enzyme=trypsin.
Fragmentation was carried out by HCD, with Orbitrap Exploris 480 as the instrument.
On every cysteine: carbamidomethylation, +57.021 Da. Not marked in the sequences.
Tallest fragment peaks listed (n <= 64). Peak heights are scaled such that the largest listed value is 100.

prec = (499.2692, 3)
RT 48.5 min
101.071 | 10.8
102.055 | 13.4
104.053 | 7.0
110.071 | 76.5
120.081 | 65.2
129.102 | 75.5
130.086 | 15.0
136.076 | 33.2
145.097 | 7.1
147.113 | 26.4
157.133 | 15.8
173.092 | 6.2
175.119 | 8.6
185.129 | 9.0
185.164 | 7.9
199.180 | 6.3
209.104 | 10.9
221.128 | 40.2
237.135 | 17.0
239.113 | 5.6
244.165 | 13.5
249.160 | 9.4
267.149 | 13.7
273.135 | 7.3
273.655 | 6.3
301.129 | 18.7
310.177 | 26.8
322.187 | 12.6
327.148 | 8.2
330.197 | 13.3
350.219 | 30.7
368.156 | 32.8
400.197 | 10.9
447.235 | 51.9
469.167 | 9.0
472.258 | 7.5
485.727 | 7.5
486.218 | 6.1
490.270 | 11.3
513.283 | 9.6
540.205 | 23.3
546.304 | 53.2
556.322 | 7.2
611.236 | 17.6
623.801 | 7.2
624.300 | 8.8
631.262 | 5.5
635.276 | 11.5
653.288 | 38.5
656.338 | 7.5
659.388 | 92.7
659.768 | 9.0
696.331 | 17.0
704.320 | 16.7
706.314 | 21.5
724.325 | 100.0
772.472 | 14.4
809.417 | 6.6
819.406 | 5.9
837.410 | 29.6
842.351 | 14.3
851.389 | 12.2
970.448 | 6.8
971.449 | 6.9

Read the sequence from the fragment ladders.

For the precursor at m/z 499.2692 in charge state 3+, the neutral mass is 1494.786 Da.

We read the y series from the C-terminus, starting from water plus a proton (19.018):
y1 147.113: +128.095 = K
y2 310.177: +163.064 = Y
y3 447.235: +137.058 = H
y4 546.304: +99.069 = V
y5 659.388: +113.084 = L/I
y6 772.472: +113.084 = L/I
Spacing between the final y ion and MH+: 723.32 = unidentified residues

From a start of one proton (1.007), the b ions read from the N-terminal end:
b2 185.129: +184.122 = possibly A + L/I (order not shown)
b3 322.187: +137.058 = H
b(n) 653.288: +331.101 = unidentified residues
b(n) 724.325: +71.037 = A
b(n) 837.410: +113.085 = L/I

Putting the steps together: [184.122]H[331.101]ALLVHYK. This is not a full sequence. L = Leu or Ile.

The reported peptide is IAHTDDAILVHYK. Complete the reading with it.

IA weighs 184.121, for the gap of 184.122.
TDD weighs 331.102, for the gap of 331.101.
The peptide's calculated mass is 1494.783 Da.

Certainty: 99%
Fragment ions:
110.071,immonium H
129.102,y1-H2O
130.086,y1-NH3
136.076,immonium Y
147.113,y1
157.133,a2
185.129,b2
209.104,int AH
237.135,int VH
239.113,int HT
273.135,int HY-CO
273.655,y4++
301.129,int HY
310.177,y2
322.187,b3
327.148,b6++
330.197,y5++
350.219,int LVH
400.197,int VHY
447.235,y3
469.167,int HTDD
513.283,int LVHY
546.304,y4
635.276,b6-H2O
653.288,b6
656.338,y11++
659.388,y5
696.331,a7
706.314,b7-H2O
724.325,b7
772.472,y6
809.417,a8
819.406,b8-H2O
837.410,b8